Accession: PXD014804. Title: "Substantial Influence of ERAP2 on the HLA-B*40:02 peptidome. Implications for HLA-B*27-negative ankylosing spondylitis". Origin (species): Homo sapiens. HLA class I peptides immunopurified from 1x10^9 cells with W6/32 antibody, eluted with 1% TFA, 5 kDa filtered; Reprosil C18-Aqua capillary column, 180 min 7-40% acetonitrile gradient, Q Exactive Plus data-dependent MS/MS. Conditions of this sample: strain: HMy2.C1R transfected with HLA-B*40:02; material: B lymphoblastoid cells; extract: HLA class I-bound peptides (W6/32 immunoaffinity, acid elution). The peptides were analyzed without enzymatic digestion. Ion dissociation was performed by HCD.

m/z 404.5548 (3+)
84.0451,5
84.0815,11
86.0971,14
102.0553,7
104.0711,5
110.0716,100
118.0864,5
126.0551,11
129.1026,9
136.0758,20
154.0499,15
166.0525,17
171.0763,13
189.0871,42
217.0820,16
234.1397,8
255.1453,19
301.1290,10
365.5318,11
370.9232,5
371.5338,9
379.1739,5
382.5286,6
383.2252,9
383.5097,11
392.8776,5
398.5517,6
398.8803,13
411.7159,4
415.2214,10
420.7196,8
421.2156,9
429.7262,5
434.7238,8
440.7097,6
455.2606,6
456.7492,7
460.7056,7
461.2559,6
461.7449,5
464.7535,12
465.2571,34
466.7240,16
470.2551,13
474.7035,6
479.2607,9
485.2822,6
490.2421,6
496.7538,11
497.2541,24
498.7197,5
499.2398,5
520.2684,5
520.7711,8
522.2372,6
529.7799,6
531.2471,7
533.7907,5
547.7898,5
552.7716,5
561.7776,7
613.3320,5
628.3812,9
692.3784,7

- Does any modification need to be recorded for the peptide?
  None.

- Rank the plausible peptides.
  REKANGTTVHV
Match probability: 0.99
Other possibilities: none

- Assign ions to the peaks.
  84.05  imm(E-H2O)
84.08  imm(K-NH3)
102.06  imm(E)
110.07  imm(H)
118.09  y1
234.14  b4-H2O 2+
255.15  y2
398.55  precursor-H2O 3+
398.88  precursor-NH3 3+
420.72  b8-H2O 2+
421.22  b8-NH3 2+
429.73  b8 2+
455.26  y4
470.26  b9-H2O 2+
479.26  b9 2+
485.28  b4
547.79  b10 2+
613.33  y6

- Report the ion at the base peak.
  Ion imm(H) is the peak at m/z 110.0716: the immonium ion of histidine.

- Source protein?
  Ribosomal protein uL24-like (RPL26L1, Q9UNX3), residues 87 to 97; number of other genes with the same peptide: 1.

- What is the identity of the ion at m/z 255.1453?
  Ion y2 is the peak at m/z 255.1453: the last 2 residues (HV), charge 1+.